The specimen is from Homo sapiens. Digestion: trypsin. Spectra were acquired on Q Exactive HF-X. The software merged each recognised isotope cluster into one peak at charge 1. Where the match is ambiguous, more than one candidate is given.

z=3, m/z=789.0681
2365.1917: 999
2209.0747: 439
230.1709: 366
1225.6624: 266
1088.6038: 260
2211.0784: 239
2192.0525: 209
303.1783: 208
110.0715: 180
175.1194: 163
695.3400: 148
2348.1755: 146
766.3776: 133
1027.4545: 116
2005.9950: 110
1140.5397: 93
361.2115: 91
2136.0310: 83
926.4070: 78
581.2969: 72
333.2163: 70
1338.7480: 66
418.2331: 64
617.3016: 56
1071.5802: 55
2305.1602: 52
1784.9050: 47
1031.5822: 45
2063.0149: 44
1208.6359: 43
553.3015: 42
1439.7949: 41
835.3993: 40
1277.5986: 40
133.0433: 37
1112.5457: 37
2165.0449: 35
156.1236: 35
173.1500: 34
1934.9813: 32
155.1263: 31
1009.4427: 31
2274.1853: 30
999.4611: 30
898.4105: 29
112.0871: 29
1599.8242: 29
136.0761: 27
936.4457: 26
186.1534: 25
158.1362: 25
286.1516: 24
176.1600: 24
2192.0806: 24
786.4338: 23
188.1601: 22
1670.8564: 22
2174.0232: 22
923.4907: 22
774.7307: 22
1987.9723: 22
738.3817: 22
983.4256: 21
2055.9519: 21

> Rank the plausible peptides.
1. (tmt)-MGYNAC(cam)TLHGGK(tmt)GQEQR [near certain, 99%]

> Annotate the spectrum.
2365.1917: p
230.1709: intact tag
1225.6624: y9
1088.6038: y8
303.1783: y2
110.0715: Imm-H
175.1194: y1
695.3400: b4
766.3776: b5
1027.4545: b7
1140.5397: b8
361.2115: b1
926.4070: b6
581.2969: b3
333.2163: a1
1338.7480: y10
418.2331: b2
617.3016: y5
1071.5802: y8-17
1784.9050: y14
1031.5822: y7
2063.0149: b15
1208.6359: y9-17
553.3015: a3
1439.7949: y11
1277.5986: b9
133.0433: Imm-C(cam)
1112.5457: a8
1009.4427: b7-18
999.4611: a7
898.4105: a6
112.0871: Imm-R-17
1599.8242: y12
136.0761: Imm-Y
286.1516: y2-17
1670.8564: y13
1987.9723: y16-17
738.3817: a5

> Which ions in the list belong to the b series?
b1, b2, b3, b4, b5, b6, b7, b8, b9 and b15.

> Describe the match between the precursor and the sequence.
The mass error is -0.3 ppm, as the calculated m/z is 789.0684.

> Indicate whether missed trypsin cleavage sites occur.
1 skipped, after K12.